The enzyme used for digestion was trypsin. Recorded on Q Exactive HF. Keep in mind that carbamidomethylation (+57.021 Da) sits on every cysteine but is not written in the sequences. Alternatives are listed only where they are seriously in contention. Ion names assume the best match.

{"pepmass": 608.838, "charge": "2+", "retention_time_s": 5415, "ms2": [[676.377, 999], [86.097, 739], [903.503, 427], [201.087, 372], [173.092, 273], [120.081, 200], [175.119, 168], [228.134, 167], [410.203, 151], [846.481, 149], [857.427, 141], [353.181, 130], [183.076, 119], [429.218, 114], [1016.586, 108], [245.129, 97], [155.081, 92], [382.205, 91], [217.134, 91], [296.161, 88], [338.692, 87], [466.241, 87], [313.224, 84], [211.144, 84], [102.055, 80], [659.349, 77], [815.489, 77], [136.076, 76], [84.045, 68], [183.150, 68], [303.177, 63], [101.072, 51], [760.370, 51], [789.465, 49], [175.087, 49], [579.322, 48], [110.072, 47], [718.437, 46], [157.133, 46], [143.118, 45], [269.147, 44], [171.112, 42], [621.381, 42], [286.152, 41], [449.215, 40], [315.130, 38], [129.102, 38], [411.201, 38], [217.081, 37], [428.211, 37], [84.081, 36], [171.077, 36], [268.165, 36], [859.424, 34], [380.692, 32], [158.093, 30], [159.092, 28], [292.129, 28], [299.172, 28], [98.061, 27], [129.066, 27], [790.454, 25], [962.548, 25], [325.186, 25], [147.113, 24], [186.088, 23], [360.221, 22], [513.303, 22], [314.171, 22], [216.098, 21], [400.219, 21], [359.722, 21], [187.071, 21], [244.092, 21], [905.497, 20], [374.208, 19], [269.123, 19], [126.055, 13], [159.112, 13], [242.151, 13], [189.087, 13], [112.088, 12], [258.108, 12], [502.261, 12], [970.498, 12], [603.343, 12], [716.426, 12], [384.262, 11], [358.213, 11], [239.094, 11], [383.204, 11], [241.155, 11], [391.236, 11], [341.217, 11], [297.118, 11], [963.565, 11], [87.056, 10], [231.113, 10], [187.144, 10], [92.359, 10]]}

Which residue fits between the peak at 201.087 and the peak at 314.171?
Gap 113.084: leucine or isoleucine (L/I), residue mass 113.084.

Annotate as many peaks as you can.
[(175.119, "y1+"), (303.177, "y2+"), (466.241, "y3+"), (579.322, "y4+"), (676.377, "y5+"), (338.692, "y5++"), (789.465, "y6+"), (846.481, "y7+"), (903.503, "y8+"), (1016.586, "y9+"), (201.087, "b2+"), (314.171, "b3+"), (428.211, "b5+"), (158.093, "y1-NH3+"), (286.152, "y2-NH3+"), (449.215, "y3-NH3+"), (659.349, "y5-NH3+"), (183.076, "b2-H2O+"), (296.161, "b3-H2O+"), (353.181, "b4-H2O+"), (410.203, "b5-H2O+"), (102.055, "a1+"), (173.092, "a2+"), (400.219, "a5+"), (143.118, "internal LG-CO"), (171.112, "internal LG"), (183.150, "internal LP-CO"), (211.144, "internal LP"), (228.134, "internal LGG"), (242.151, "internal ALG"), (268.165, "internal GLP"), (292.129, "internal YQ"), (299.172, "internal ALGG"), (325.186, "internal GGLP"), (341.217, "internal LGGL"), (374.208, "internal PLY"), (502.261, "internal PLYQ"), (84.045, "immonium E-H2O"), (86.097, "immonium L/I"), (101.072, "immonium Q"), (112.088, "immonium R-NH3"), (136.076, "immonium Y")]

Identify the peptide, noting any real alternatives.
  EALGGLPLYQR (prob. 99%)

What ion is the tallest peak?
m/z 676.377 is due to y5+, that is, the last 5 residues (PLYQR), charge 1+.

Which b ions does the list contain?
b2, b3 and b5.